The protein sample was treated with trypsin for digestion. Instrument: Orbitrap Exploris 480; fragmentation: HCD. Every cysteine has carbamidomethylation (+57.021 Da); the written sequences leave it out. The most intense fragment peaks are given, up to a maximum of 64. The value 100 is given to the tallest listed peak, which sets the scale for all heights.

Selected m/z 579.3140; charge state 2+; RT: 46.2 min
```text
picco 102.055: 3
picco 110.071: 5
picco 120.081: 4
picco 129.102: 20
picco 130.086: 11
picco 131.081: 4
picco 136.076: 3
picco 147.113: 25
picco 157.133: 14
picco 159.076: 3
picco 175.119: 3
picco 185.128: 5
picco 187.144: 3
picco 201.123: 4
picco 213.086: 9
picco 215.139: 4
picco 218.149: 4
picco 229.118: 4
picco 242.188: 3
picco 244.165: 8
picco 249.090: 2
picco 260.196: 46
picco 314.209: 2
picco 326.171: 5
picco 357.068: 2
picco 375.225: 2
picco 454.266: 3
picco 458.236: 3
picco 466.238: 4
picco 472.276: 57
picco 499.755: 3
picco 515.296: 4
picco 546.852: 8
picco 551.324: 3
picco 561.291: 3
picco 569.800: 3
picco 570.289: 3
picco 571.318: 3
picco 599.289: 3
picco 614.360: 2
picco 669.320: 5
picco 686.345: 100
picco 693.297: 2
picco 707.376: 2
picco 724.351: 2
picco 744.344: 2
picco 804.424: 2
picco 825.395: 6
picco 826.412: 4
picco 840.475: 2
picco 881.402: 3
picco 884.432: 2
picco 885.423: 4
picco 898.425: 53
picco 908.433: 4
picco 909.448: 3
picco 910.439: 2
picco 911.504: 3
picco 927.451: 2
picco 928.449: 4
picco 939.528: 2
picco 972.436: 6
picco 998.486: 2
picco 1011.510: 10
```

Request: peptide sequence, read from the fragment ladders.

Precursor at m/z 579.3140 and 2+, hence neutral mass 1156.613 Da.

y fragments, read from the C-terminus, starting with one water and one proton (19.018):
y1 147.113: +128.095 = K
y2 260.196: +113.083 = L/I
y3 375.225: +115.029 = D
y4 472.276: +97.051 = P
Remainder from the last y ion to MH+: 685.34 = an open gap

b series read N-terminus first; origin at a proton (1.007):
b? 458.236: +457.229 = an open gap
b? 571.318: +113.082 = L/I
b? 686.345: +115.027 = D
b? 898.425: +212.080 = a gap that fits D + P (order open)
b? 1011.510: +113.085 = L/I
Step from the final b ion to the whole peptide (MH+ - H2O): 128.10 = K

These steps get as far as [gap 457.229]LDPDLK, leaving the gaps open. Read L as L or I.

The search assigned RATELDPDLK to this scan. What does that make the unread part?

The gap of 457.229 is RATE, calculated 457.228.
Whole peptide: calculated 1156.609 Da, measured 1156.613.

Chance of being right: 0.99
Fragment matches: imm. E = 102.06, y1-18 = 129.10, y1-17 = 130.09, y1 = 147.11, internal LD-28 = 201.12, internal DP = 213.09, internal LD = 229.12, y2-18 = 242.19, y2 = 260.20, internal LDP = 326.17, y3 = 375.23, y4-18 = 454.27, b4 = 458.24, y4 = 472.28, b5 = 571.32, b6-17 = 669.32, b6 = 686.35, b8-17 = 881.40, b8 = 898.43, b9 = 1011.51